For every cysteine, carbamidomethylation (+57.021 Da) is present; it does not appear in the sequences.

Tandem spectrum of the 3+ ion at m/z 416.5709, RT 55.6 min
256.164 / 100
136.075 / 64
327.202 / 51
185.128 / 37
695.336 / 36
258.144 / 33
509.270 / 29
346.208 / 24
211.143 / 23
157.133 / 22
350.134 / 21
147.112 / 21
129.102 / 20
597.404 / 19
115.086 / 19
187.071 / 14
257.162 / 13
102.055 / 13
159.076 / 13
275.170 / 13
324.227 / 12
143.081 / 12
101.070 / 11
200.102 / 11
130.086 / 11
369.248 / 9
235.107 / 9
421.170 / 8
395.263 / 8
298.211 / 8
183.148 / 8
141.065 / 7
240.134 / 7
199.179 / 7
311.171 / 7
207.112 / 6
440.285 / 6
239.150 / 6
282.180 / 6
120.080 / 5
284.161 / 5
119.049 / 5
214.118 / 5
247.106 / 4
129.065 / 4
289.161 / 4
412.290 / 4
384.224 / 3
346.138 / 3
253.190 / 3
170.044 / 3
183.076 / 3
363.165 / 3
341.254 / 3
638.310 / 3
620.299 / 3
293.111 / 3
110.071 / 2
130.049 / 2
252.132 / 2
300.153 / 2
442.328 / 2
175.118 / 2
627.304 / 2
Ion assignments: 256.164 b3, 136.075 imm Y, 327.202 b4, 185.128 int AL, 695.336 y6, 258.144 y2-NH3, 509.270 y4, 346.208 y3, 157.133 int AL-CO, 350.134 int GEY, 147.112 y1, 129.102 y1-H2O, 115.086 a2, 187.071 int GE, 257.162 y2-H2O, 102.055 imm E, 159.076 int GE-CO, 275.170 y2, 143.081 b2, 101.070 imm Q, 200.102 int AQ, 130.086 y1-NH3, 369.248 int ALAL, 235.107 int YA, 421.170 int GEYA, 298.211 int LAL, 207.112 int YA-CO, 440.285 b5, 412.290 a5, 363.165 int YAQ, 638.310 y5, 620.299 y5-H2O, 293.111 int EY, 300.153 int IGE
Best match: AALALIGEYAQK
Estimated confidence: very high
Other candidates: none
Modifications: none | Elemental formula: C57H94N14O17 | Error: -1.0 ppm | Bonds covered: 10 of 11 | Source protein: B3/B4 tRNA-binding domain-containing protein (HMPREF9195_01531, A0AA87TEJ6) | Protein positions: 203-214

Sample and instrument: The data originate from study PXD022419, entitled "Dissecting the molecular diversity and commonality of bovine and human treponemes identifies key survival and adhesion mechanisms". The sample: material: cell pellet. Proteolysis was carried out with trypsin. Which instrument? Q Exactive.